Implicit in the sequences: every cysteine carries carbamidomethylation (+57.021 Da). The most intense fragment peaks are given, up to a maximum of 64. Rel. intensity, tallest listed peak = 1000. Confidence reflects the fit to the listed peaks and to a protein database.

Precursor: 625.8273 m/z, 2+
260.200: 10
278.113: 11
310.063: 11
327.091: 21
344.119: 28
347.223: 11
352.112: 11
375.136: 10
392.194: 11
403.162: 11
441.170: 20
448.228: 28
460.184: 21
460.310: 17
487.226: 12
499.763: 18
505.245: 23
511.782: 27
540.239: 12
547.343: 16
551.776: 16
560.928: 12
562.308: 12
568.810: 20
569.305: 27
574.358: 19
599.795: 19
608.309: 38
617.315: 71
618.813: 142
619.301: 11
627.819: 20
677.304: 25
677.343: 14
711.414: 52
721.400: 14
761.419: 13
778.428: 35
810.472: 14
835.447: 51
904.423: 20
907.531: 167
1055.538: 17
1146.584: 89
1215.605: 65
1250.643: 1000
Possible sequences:
  NNDPVHNISLK (confidence 99%)
Modifications: none
Molecular formula: C53H87N17O18
Error: -1.2 ppm
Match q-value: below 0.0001
Protein's organism: Saccharomyces cerevisiae
Observed mass: 1249.640 Da
Residues whose order the peaks leave open: L10-K11
Fragment annotation: y2 260.200; b3-17 327.091; b3 344.119; y3 347.223; b4 441.170; int(PVHN) 448.228; y4 460.310; b9-18^2 487.226; y9^2 511.782; b5 540.239; y10^2 568.810; y5 574.358; precursor-17^2 617.315; b6 677.304; y6 711.414; y7 810.472; b8 904.423; y8 907.531; precursor 1250.643

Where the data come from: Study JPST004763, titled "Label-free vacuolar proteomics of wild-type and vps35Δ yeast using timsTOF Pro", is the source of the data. Source species: Saccharomyces cerevisiae. Proteins were digested with trypsin. MS instrument: timsTOF Pro.